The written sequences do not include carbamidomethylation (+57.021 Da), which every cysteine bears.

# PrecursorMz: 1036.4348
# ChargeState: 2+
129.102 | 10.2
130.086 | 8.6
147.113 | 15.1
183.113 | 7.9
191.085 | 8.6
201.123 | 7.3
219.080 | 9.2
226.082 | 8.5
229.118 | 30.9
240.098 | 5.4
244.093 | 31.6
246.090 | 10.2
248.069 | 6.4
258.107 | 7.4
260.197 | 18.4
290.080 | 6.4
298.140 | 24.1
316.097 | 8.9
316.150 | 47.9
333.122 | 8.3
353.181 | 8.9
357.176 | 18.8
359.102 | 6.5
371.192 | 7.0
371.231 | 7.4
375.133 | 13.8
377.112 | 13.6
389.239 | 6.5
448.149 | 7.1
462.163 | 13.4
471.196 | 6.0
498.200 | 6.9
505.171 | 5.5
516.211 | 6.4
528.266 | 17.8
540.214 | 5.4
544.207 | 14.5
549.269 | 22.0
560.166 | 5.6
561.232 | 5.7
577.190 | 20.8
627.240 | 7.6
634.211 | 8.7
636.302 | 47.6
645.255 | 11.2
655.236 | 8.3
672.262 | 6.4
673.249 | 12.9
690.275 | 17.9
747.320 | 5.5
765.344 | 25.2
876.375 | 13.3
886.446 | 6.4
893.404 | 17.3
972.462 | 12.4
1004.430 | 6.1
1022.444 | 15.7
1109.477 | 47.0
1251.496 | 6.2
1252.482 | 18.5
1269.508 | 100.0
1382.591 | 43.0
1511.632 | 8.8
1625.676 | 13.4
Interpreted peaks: 147.113 = y1; 260.197 = y2; 389.239 = y3; 549.269 = y4; 636.302 = y5; 765.344 = y6; 893.404 = y7; 1022.444 = y8; 1109.477 = y9; 1269.508 = y10; 1382.591 = y11; 1511.632 = y12; 1625.676 = y13; 229.118 = b2; 316.150 = b3; 561.232 = b5; 690.275 = b6; 129.102 = y1-H2O; 130.086 = y1-NH3; 371.231 = y3-H2O; 876.375 = y7-NH3; 1004.430 = y8-H2O; 1251.496 = y10-H2O; 1252.482 = y10-NH3; 298.140 = b3-H2O; 544.207 = b5-NH3; 672.262 = b6-H2O; 673.249 = b6-NH3; 201.123 = a2; 191.085 = int(SM-CO); 219.080 = int(SM); 226.082 = int(NE-H2O); 240.098 = int(EQ-H2O); 244.093 = int(NE); 246.090 = int(MN); 248.069 = int(CS); 258.107 = int(EQ); 290.080 = int(CE); 333.122 = int(SMN); 357.176 = int(NEI); 359.102 = int(CSE-H2O); 375.133 = int(MNE); 377.112 = int(CSE); 448.149 = int(DSMN); 462.163 = int(SMNE); 505.171 = int(CSEQ)
First choice: IDSMNEICSEQESCELK
Estimated probability: 99%
Modifications: only the fixed ones
Monoisotopic mass: 2070.8544 Da
Precursor mass error: +0.3 ppm
Cleavages seen: 15 of 16
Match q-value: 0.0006

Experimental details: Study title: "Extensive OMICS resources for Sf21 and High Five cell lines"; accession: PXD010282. The study covers Spodoptera frugiperda and Trichoplusia ni. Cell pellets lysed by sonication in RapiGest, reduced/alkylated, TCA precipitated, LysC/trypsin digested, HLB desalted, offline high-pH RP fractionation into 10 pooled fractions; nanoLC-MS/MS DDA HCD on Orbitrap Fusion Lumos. Recorded for this sample: strain: Sf21; material: cells; extract: tryptic peptides, high pH reversed-phase prefractionated; method: MaxQuant Andromeda peak list, HCD FTMS. Cleavage enzyme: trypsin. Fragment peaks have been charge-reduced to 1+ wherever their charge could be determined.